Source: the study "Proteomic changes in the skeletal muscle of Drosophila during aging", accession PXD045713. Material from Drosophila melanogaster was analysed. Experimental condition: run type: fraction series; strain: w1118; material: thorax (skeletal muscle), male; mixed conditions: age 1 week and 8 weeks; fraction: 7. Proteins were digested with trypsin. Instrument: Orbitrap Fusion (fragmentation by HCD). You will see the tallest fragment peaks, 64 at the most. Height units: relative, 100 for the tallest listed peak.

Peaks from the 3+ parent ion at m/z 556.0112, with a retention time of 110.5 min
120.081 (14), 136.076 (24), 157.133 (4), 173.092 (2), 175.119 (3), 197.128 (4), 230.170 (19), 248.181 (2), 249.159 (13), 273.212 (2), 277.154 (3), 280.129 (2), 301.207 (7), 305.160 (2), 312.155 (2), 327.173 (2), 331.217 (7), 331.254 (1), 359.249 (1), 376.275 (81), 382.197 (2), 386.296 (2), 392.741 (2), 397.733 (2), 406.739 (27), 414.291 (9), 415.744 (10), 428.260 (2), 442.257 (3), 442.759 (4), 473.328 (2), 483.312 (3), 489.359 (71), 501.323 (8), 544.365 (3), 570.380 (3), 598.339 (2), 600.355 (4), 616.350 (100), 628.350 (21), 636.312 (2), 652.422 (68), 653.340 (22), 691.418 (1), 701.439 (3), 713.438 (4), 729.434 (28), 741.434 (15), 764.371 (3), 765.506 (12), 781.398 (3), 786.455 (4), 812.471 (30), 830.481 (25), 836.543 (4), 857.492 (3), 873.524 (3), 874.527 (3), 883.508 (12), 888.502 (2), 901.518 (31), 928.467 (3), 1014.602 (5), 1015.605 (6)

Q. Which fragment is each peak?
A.
376.275  y1 +K(tmt)
489.359  y2 +I
652.422  y3 +Y
765.506  y4 +I
836.543  y5 +A
301.207  b1 +(tmt)-A
414.291  b2 +L
501.323  b3 +S
616.350  b4 +D
729.434  b5 +I
830.481  b6 +T
901.518  b7 +A
1014.602  b8 +I
359.249  y1-NH3
483.312  b3-H2O
598.339  b4-H2O
812.471  b6-H2O
883.508  b7-H2O
273.212  a1
386.296  a2
473.328  a3
701.439  a5
873.524  a7
173.092  int TA
249.159  int IY-CO
277.154  int IY
136.076  imm. Y
230.170  intact tag
874.527  a7 isotope
1015.605  b8 isotope

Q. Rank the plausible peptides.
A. {"(tmt)-ALSDITAIYIK(tmt)": 0.99}

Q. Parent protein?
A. Terribly reduced optic lobes, isoform BD (trol, A0ACD4DAU3), residues 2205 to 2215.

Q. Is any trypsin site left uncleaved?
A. It has none.

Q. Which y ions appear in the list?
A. y1, y2, y3, y4 and y5.

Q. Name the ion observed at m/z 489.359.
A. Identity of m/z 489.359: y2 - the last 2 residues (IK), charge 1+.